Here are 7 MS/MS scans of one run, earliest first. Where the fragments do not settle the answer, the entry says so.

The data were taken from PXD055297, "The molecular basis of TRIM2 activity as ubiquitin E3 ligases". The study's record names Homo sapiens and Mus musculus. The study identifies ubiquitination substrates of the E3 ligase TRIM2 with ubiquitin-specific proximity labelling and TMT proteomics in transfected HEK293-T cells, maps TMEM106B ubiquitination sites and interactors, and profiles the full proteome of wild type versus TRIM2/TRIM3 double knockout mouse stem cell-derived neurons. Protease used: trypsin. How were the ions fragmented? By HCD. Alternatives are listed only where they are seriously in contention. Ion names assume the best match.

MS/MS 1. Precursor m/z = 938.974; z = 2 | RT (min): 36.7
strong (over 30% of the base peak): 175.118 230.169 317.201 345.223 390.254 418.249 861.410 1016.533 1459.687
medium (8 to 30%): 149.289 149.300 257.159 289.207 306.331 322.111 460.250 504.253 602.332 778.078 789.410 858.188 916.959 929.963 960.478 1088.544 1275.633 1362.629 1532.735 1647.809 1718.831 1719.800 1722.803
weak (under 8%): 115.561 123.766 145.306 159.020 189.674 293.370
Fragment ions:
175.12	y1 +R
345.22	y3 +AV
460.25	y4 +D
789.41	y7 +VTE
1016.53	y9 +VQ
1459.69	y14
317.20	b1 +(tmt)-S
418.25	b2 +T
602.33	b4 +PS
861.41	b7 +SGD
960.48	b8 +V
1088.54	b9 +Q
1532.74	b13
257.16	y2-NH3
289.21	a1
390.25	a2
929.96	prec-H2O++
230.17	intact tag
Match: (tmt)-STPSSGDVQVTEDAVR [confident, 99%]
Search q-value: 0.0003

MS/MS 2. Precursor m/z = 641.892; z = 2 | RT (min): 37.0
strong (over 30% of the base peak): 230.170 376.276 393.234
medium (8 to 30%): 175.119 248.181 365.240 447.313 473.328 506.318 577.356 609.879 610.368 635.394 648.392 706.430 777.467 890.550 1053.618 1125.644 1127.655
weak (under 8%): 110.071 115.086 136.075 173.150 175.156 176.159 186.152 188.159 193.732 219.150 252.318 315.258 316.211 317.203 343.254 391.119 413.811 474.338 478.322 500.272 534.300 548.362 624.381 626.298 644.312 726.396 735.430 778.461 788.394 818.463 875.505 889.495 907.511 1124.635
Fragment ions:
376.28	y1 +K(tmt)
447.31	y2 +A
548.36	y3 +T
635.39	y4 +S
706.43	y5 +A
777.47	y6 +A
890.55	y7 +I
393.23	b1 +(tmt)-Y
506.32	b2 +I
577.36	b3 +A
648.39	b4 +A
735.43	b5 +S
907.51	b7 +TA
818.46	b6-H2O
889.50	b7-H2O
365.24	a1
478.32	a2
136.08	imm. Y
230.17	intact tag
Match: (tmt)-YIAASTAK(tmt) [confident, 99%]
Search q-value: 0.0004

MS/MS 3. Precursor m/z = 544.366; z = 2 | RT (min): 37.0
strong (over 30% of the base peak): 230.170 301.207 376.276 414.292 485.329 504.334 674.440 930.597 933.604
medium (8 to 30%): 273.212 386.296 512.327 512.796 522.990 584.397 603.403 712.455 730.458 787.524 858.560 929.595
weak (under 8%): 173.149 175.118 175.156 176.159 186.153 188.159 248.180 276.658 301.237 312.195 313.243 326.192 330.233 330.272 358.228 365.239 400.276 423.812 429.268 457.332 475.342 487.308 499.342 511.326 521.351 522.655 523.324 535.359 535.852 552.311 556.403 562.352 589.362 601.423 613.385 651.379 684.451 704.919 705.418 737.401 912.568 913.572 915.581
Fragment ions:
376.28	y1 +K(tmt)
475.34	y2 +V
330.23	y4++ +LA
787.52	y6 +GA
301.21	b1 +(tmt)-A
358.23	b2 +G
429.27	b3 +A
613.39	b5 +LA
712.46	b6 +V
457.33	y2-H2O
273.21	a1
535.36	prec-H2O++
535.85	prec-NH3++
230.17	intact tag
Match: (tmt)-AGALAVK(tmt) [leaning, 80%]

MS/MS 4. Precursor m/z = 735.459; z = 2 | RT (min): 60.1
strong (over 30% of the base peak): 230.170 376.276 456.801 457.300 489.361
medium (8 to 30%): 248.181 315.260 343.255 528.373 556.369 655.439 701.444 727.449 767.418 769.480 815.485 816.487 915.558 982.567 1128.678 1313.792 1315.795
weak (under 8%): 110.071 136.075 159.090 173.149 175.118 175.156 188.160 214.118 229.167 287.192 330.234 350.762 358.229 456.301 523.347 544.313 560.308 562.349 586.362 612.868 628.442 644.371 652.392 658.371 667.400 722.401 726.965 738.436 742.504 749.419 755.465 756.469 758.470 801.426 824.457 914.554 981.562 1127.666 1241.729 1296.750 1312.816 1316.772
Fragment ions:
376.28	y1 +K(tmt)
489.36	y2 +L
701.44	y4 +PD
815.49	y5 +N
914.55	y6 +V
1127.67	y8 +NV
343.26	b1 +(tmt)-I
457.30	b2 +N
556.37	b3 +V
655.44	b4 +V
769.48	b5 +N
981.56	b7 +PD
315.26	a1
528.37	a3
230.17	intact tag
Match: (tmt)-INVVNPDLK(tmt) [confident, 99%]
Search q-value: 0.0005

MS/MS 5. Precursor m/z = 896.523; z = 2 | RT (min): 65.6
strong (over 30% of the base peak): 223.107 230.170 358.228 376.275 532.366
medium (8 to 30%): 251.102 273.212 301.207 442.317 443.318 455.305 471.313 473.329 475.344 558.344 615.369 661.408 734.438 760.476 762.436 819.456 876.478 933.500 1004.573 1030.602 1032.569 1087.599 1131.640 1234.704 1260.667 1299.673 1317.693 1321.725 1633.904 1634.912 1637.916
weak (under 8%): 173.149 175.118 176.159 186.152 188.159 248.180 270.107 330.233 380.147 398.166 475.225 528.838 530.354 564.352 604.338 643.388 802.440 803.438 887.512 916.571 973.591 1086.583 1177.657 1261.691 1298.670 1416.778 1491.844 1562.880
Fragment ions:
376.28	y1 +K(tmt)
475.34	y2 +V
532.37	y3 +G
661.41	y4 +E
760.48	y5 +V
916.57	y7 +GV
973.59	y8 +G
1030.60	y9 +G
1234.70	y11 +GF
1321.73	y12 +S
1491.84	y14 +GI
301.21	b1 +(tmt)-A
358.23	b2 +G
471.31	b3 +I
558.34	b4 +S
615.37	b5 +G
762.44	b6 +F
819.46	b7 +G
876.48	b8 +G
933.50	b9 +G
1032.57	b10 +V
1131.64	b11 +V
1260.67	b12 +E
1317.69	b13 +G
1416.78	b14 +V
273.21	a1
330.23	a2
443.32	a3
530.35	a4
734.44	a6
1004.57	a10
887.51	prec-H2O++
230.17	intact tag
Match: (tmt)-AGISGFGGGVVEGVK(tmt) [confident, 99%]
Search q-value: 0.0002

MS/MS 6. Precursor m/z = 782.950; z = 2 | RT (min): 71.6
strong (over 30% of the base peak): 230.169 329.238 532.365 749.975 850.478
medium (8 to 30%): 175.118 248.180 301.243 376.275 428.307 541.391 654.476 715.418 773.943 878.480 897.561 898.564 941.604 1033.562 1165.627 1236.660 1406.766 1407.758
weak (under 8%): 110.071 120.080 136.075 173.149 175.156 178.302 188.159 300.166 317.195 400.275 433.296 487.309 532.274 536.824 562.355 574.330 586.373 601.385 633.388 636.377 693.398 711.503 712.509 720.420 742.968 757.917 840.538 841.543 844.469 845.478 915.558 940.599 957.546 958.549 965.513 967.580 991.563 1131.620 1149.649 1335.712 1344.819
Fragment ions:
175.12	y1 +R
317.20	y3 +AA
574.33	y6 +GTV
850.48	y8 +YL
965.51	y9 +D
1165.63	y11 +SL
1236.66	y12 +A
329.24	b1 +(tmt)-V
400.28	b2 +A
487.31	b3 +S
715.42	b5 +LD
878.48	b6 +Y
991.56	b7 +L
1149.65	b9 +GT
300.17	y3-NH3
1131.62	b9-H2O
301.24	a1
773.94	prec-H2O++
136.08	imm. Y
230.17	intact tag
Match: (tmt)-VASLDYLGTVAAR [confident, 99%]
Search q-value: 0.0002

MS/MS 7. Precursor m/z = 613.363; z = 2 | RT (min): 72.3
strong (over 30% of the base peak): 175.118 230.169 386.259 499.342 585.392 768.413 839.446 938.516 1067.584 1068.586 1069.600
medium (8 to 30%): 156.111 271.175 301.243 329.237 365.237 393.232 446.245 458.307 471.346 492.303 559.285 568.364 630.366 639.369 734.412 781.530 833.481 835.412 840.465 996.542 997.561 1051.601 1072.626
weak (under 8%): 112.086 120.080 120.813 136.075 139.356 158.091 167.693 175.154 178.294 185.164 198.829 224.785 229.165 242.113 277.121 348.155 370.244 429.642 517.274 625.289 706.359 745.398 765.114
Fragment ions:
175.12	y1 +R
458.31	y4 +AVI
734.41	y6 +FE
833.48	y7 +V
393.23	b1 +(tmt)-Y
492.30	b2 +V
639.37	b3 +F
768.41	b4 +E
839.45	b5 +A
938.52	b6 +V
1051.60	b7 +I
158.09	y1-NH3
271.18	y2-NH3
370.24	y3-NH3
365.24	a1
348.16	int. FEA
112.09	imm. R-NH3
120.08	imm. F
136.08	imm. Y
230.17	intact tag
Match: (tmt)-YVFEAVIR [confident, 99%]
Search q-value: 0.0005